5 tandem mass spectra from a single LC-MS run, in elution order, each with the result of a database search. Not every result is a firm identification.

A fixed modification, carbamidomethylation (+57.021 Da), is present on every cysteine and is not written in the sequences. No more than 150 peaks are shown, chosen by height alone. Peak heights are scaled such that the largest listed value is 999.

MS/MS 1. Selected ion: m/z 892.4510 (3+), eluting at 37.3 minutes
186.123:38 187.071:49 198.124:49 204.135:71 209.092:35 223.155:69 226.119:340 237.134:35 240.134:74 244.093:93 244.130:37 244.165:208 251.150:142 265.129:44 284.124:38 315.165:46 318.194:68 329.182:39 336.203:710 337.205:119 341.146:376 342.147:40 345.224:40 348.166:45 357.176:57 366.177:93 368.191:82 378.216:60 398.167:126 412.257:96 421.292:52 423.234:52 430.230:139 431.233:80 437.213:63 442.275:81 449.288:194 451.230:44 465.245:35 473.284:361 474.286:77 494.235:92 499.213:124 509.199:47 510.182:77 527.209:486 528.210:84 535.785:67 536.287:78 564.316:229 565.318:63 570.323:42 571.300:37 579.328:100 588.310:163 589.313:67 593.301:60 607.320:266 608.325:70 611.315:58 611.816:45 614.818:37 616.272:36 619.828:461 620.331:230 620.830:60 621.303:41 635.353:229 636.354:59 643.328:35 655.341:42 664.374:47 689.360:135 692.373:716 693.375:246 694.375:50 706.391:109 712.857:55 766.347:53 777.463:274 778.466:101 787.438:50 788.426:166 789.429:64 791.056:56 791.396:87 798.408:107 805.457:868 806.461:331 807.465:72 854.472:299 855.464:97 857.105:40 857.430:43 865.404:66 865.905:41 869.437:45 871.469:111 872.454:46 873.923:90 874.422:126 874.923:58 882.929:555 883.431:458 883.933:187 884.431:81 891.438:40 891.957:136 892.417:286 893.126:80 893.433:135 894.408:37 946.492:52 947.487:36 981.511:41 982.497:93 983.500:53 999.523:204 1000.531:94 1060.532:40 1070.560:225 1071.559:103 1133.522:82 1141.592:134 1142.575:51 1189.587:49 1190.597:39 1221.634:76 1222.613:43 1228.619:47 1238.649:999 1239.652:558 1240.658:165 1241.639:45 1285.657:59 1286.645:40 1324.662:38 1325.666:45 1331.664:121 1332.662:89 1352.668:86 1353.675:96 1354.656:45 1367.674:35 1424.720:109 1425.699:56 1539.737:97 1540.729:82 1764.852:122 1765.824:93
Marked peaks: {"423.234": "y3 +TFR", "871.469": "y7", "621.303": "y11^2", "872.454": "b8", "1228.619": "b11 +REA", "614.818": "b11^2", "1285.657": "b12 +G", "643.328": "b12^2"}
Putative IDs:
1) MATPTLEKREAGFADSPYITATFR as its M+2 isotope, doubtful

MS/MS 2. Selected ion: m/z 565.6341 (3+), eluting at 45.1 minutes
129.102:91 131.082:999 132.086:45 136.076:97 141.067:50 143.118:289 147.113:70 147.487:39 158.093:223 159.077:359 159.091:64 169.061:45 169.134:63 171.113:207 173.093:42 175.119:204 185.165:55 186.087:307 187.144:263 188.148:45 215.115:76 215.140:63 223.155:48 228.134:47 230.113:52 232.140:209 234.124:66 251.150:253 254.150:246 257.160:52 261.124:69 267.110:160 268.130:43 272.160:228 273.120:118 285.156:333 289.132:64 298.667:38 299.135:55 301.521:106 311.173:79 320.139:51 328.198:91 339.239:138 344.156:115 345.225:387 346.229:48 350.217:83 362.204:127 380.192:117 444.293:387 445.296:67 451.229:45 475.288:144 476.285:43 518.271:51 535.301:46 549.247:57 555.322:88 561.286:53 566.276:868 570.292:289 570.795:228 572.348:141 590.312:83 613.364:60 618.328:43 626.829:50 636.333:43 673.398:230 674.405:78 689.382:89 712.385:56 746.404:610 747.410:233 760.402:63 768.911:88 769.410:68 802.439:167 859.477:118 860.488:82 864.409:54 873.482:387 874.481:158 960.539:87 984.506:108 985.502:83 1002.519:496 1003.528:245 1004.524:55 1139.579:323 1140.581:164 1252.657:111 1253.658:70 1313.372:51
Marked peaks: {"175.119": "y1 +R", "232.140": "y2 +G", "345.225": "y3 +L", "444.293": "y4 +V", "572.348": "y5 +Q", "673.398": "y6 +T", "802.439": "y7 +E", "873.482": "y8 +A", "1002.519": "y9 +E", "1139.579": "y10 +H", "570.292": "y10^2", "1252.657": "y11 +L", "626.829": "y11^2", "768.911": "y14^2 +NAV", "159.077": "b2 +SA", "273.120": "b3 +N", "344.156": "b4 +A", "158.093": "y1-17", "215.115": "y2-17", "328.198": "y3-17", "555.322": "y5-17", "984.506": "y9-18", "561.286": "y10-18^2", "618.328": "y11-17^2", "760.402": "y14-17^2", "141.067": "b2-18", "131.082": "a2", "143.118": "int. AV-28", "171.113": "int. AV", "186.087": "int. AN", "223.155": "int. LH-28", "228.134": "int. QV", "230.113": "int. TQ", "251.150": "int. LH", "267.110": "int. HE", "285.156": "int. NAV", "350.217": "int. VLH", "380.192": "int. LHE", "451.229": "int. LHEA", "132.086": "a2 M+1", "346.229": "y3 M+1", "445.296": "y4 M+1", "570.795": "y10^2 M+1", "674.405": "y6 M+1", "769.410": "y14^2 M+1", "874.481": "y8 M+1", "985.502": "y9-18 M+1", "1003.528": "y9 M+1", "1004.524": "y9 M+2", "1140.581": "y10 M+1", "1253.658": "y11 M+1"}
Putative IDs:
1) SANAVLHEAETQVLGR, confident
Precursor error: +3.4 ppm

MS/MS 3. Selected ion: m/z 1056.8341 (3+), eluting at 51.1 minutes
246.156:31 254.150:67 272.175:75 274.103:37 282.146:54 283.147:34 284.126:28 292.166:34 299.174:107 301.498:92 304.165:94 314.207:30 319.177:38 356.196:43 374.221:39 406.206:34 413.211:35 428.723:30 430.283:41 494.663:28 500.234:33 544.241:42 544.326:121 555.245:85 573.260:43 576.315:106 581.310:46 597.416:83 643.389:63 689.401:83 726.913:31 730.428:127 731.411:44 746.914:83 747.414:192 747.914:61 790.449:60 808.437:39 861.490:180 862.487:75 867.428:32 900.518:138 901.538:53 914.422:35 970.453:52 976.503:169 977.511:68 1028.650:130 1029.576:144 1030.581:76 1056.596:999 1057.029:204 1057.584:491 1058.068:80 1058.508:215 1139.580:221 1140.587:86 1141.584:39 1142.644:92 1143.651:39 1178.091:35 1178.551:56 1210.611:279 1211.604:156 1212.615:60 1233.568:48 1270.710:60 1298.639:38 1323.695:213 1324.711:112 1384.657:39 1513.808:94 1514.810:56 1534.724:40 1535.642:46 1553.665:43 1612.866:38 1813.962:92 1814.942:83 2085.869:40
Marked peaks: {"319.177": "y3 +GSR", "406.206": "y4 +S", "576.315": "y6 +GL", "689.401": "y7 +L", "790.449": "y8 +T", "861.490": "y9 +A", "976.503": "y10 +D", "1139.580": "y11 +Y", "1210.611": "y12 +A", "1323.695": "y13 +L", "573.260": "b6", "1553.665": "b15", "282.146": "b3-18", "555.245": "b6-18", "867.428": "b9-18", "1535.642": "b15-18", "970.453": "b18-18^2", "274.103": "int. SDA", "862.487": "y9 M+1", "977.511": "y10 M+1", "1140.587": "y11 M+1", "1141.584": "y11 M+2", "1211.604": "y12 M+1", "1212.615": "y12 M+2"}
Putative IDs:
1) EAVSDALQAHDEN[Deamidated]GDYKLAYDATLGLSGSR as its M+1 isotope, fairly confident

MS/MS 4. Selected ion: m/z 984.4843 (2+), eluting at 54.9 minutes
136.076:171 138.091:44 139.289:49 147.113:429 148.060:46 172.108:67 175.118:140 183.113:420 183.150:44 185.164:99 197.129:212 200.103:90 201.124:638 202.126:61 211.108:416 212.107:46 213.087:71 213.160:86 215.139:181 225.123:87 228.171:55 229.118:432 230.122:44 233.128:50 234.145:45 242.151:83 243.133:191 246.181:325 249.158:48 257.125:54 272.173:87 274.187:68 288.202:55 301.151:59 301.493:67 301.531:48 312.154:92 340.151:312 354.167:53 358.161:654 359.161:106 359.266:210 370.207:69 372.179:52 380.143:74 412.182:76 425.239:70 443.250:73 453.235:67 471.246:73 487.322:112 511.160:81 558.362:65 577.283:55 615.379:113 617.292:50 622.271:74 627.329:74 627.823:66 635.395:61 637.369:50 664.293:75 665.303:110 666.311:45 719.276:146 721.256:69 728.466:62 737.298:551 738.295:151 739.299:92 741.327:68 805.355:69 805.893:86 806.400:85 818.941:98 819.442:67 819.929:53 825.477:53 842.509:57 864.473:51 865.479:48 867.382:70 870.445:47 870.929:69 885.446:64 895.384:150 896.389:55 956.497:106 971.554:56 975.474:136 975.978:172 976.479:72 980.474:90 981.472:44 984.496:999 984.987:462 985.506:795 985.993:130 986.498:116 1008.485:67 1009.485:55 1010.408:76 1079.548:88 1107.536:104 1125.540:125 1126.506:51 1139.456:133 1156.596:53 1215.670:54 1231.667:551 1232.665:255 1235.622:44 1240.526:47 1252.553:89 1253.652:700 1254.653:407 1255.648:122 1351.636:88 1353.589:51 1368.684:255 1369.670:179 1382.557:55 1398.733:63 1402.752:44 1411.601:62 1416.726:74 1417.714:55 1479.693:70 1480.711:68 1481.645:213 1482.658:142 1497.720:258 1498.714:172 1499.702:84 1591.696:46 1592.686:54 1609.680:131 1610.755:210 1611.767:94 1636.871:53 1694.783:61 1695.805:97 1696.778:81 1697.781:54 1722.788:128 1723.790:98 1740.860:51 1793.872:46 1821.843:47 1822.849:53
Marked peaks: {"147.113": "y1 +K", "246.181": "y2 +V", "359.266": "y3 +L", "487.322": "y4 +Q", "558.362": "y5 +A", "615.379": "y6 +G", "728.466": "y7 +L", "842.509": "y8 +N", "971.554": "y9 +E", "1231.667": "y11 +PY", "1368.684": "y12 +D[Cation:Na]", "1497.720": "y13 +E", "229.118": "b2 +EV", "358.161": "b3 +E", "471.246": "b4 +I", "737.298": "b6 +ED[Cation:Na]", "1353.589": "b11", "1481.645": "b13 +GA", "1722.788": "b15 +QL", "1821.843": "b16 +V", "228.171": "y2-18", "825.477": "y8-17", "211.108": "b2-18", "340.151": "b3-18", "453.235": "b4-18", "1591.696": "b14-18", "1592.686": "b14-17", "201.124": "a2", "443.250": "a4", "1694.783": "a15", "975.474": "precursor-18^2", "172.108": "int. AQ-28", "185.164": "int. LV-28", "200.103": "int. AQ", "213.160": "int. LV", "215.139": "int. EI-28", "225.123": "int. EI-18", "242.151": "int. QL", "243.133": "int. EI", "257.125": "int. GAQ", "354.167": "int. EIE-18", "370.207": "int. LGAQ", "372.179": "int. EIE", "380.143": "int. IED[Cation:Na]", "617.292": "int. PYENL", "136.076": "immonium Y", "202.126": "a2 M+1", "230.122": "b2 M+1", "359.161": "b3 M+1", "738.295": "b6 M+1", "739.299": "b6 M+2", "975.978": "precursor-18^2 M+1", "976.479": "precursor-18^2 M+2", "1232.665": "y11 M+1", "1482.658": "b13 M+1", "1498.714": "y13 M+1", "1723.790": "b15 M+1", "1822.849": "b16 M+1"}
Putative IDs:
1) EVEIEDPYENLGAQLVK with a sodium ion in place of a proton (+21.982 Da); the site is not settled, fairly confident

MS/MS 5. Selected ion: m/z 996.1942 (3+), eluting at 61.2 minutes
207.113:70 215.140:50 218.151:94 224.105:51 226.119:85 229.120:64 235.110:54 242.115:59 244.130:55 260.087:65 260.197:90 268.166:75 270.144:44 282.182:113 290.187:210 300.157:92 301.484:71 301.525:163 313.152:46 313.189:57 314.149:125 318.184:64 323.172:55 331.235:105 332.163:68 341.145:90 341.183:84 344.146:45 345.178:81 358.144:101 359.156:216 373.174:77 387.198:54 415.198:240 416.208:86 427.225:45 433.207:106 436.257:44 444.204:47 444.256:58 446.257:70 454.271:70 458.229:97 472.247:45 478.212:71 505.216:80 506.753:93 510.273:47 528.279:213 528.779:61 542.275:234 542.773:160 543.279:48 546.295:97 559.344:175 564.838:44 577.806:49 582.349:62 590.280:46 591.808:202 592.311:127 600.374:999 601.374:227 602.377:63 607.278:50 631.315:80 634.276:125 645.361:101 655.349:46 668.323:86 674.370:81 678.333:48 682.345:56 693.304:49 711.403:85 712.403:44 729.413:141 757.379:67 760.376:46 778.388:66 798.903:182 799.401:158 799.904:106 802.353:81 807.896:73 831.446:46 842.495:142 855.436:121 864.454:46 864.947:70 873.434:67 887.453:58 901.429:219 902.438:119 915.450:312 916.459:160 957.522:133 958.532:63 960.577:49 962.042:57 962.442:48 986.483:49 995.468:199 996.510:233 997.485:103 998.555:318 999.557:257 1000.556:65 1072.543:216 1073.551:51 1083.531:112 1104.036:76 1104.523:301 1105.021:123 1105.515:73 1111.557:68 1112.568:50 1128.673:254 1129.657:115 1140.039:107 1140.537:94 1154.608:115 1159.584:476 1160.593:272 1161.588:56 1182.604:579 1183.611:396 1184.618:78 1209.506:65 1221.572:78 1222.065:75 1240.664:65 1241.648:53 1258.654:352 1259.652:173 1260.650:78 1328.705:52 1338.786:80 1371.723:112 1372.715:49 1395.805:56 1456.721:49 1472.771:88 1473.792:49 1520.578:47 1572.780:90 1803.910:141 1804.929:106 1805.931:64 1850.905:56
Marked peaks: {"260.197": "y2 +LK", "600.374": "y6", "729.413": "y7 +E", "842.495": "y8 +I", "957.522": "y9 +D", "1072.543": "y10 +D", "1159.584": "y11 +S", "1258.654": "y12 +V", "1371.723": "y13 +L", "1472.771": "y14 +T", "1803.910": "y17 +PSF", "282.182": "b3 +APL", "631.315": "b6 +PHD", "778.388": "b7 +F", "915.450": "b8 +H", "458.229": "b8^2", "506.753": "b9^2 +P", "1083.531": "b10 +A", "542.275": "b10^2", "1182.604": "b11 +V", "591.808": "b11^2", "757.379": "b14^2 +PSF", "807.896": "b15^2 +T", "864.454": "b16^2 +L", "215.140": "y4-17^2", "582.349": "y6-18", "711.403": "y7-18", "1240.664": "y12-18", "1241.648": "y12-17", "760.376": "b7-18", "798.903": "b15-18^2", "855.436": "b16-18^2", "887.453": "a8", "1154.608": "a11", "226.119": "int. GSV-18", "242.115": "int. PGS", "244.130": "int. GSV", "268.166": "int. PAV", "341.183": "int. PGSV", "344.146": "int. DDI", "433.207": "int. PSFT", "546.295": "int. PSFTL", "634.276": "int. PHDFH", "645.361": "int. PSFTLV", "542.773": "b10^2 M+1", "543.279": "b10^2 M+2", "592.311": "b11^2 M+1", "601.374": "y6 M+1", "602.377": "y6 M+2", "712.403": "y7-18 M+1", "799.401": "b15-18^2 M+1", "799.904": "b15-18^2 M+2", "916.459": "b8 M+1", "958.532": "y9 M+1", "1073.551": "y10 M+1", "1160.593": "y11 M+1", "1161.588": "y11 M+2", "1183.611": "b11 M+1", "1184.618": "b11 M+2", "1259.652": "y12 M+1", "1260.650": "y12 M+2", "1372.715": "y13 M+1"}
Putative IDs:
1) APLPHDFHPAVPSFTLVSDDIEPGSVLK as its M+1 isotope, fairly confident

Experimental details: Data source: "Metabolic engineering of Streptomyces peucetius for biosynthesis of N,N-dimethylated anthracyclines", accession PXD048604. The sample derives from Streptomyces peucetius subsp. caesius. The proteins were cleaved with trypsin. The instrument in this experiment was Q Exactive HF; ions were fragmented by HCD.